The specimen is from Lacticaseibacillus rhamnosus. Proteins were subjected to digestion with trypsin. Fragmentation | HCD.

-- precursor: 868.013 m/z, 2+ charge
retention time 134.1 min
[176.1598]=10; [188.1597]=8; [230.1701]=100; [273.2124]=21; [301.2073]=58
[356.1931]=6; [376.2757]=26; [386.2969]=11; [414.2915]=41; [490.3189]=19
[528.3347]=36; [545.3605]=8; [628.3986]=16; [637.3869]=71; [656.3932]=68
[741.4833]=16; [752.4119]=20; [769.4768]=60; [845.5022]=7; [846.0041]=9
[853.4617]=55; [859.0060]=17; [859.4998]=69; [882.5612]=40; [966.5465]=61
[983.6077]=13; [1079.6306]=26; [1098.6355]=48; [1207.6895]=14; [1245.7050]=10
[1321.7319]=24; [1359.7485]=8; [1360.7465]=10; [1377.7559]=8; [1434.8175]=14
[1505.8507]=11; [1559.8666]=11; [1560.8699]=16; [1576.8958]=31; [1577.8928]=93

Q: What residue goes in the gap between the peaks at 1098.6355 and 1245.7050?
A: Gap of 147.0695 observed, consistent with residue mass 147.0684 for phenylalanine (F).

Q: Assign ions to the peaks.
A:
| m/z | ion |
|---|---|
| 376.28 | y1 +K[+229.1629] |
| 490.32 | y2 +N |
| 637.39 | y3 +F |
| 752.41 | y4 +D |
| 853.46 | y5 +T |
| 966.55 | y6 +I |
| 1079.63 | y7 +I |
| 1207.69 | y8 +Q |
| 1321.73 | y9 +N |
| 1434.82 | y10 +L |
| 301.21 | b1 +[+229.1629]-A |
| 414.29 | b2 +L |
| 528.33 | b3 +N |
| 656.39 | b4 +Q |
| 769.48 | b5 +I |
| 882.56 | b6 +I |
| 983.61 | b7 +T |
| 1098.64 | b8 +D |
| 1245.71 | b9 +F |
| 1359.75 | b10 +N |
| 273.21 | a1 |
| 386.30 | a2 |
| 628.40 | a4 |
| 741.48 | a5 |
| 859.01 | prec-H2O++ |
| 859.50 | prec-NH3++ |
| 356.19 | int LNQ |
| 230.17 | cleaved tag |
| 1360.75 | b10 iso1 |

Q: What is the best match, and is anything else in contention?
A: [+229.1629]-ALNQIITDFNK[+229.1629] (confidence 99%)

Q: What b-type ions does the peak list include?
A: b1, b2, b3, b4, b5, b6, b7, b8, b9 and b10.

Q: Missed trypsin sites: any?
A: No site was missed.

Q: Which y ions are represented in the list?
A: y1, y2, y3, y4, y5, y6, y7, y8, y9 and y10.